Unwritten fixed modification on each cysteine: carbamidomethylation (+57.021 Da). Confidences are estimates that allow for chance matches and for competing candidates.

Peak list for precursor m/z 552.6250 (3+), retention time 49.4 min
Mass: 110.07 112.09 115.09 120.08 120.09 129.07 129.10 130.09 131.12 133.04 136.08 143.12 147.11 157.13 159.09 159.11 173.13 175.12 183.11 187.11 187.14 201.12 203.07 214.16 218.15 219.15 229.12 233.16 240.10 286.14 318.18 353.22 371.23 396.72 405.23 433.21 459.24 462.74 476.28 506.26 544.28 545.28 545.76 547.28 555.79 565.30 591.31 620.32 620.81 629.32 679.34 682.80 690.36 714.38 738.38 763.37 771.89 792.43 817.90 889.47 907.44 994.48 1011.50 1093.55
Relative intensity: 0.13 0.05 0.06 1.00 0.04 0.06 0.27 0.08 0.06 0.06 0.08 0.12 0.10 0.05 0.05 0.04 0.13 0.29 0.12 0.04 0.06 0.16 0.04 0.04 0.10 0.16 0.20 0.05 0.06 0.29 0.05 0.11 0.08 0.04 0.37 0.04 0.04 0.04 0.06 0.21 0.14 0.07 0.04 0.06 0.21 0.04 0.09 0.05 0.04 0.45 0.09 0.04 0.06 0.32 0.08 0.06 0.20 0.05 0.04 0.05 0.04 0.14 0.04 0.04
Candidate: LDGLFVSDLNGGHRR - secure, 99%
Modified residues: none; Formula: C71H114N24O22; Backbone bonds with an ion: 9 of 14; Measured neutral mass: 1654.853 Da
Peak identities:
mz,ion
110.07,imm H
112.09,imm R-NH3
120.08,imm F
159.11,internal VS-CO
175.12,y1
187.11,internal VS
201.12,a2
203.07,internal SD
229.12,b2
286.14,b3
318.18,internal GLF
396.72,y7-NH3^2+
405.23,y7^2+
433.21,internal DGLF
462.74,y8^2+
506.26,y9^2+
547.28,y10-NH3^2+
555.79,y10^2+
565.30,y5-NH3
620.32,y11-H2O^2+
620.81,y11-NH3^2+
629.32,y11^2+
679.34,y6-NH3
714.38,y13^2+
763.37,y14-NH3^2+
771.89,y14^2+
792.43,y7-NH3
907.44,y8-NH3
994.48,y9-NH3
1011.50,y9
1093.55,y10-NH3

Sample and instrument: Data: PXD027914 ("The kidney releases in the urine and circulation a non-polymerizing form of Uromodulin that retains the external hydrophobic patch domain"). Sampled organism(s): Homo sapiens. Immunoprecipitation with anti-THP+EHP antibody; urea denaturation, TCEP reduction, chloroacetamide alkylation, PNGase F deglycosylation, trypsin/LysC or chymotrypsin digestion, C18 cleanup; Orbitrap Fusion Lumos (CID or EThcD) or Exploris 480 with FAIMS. Sample details: material: urine; method: Orbitrap Exploris 480, FAIMS 3 compensation voltages, 180 min gradient. Proteins were proteolysed with trypsin. MS2 fragmentation method: HCD.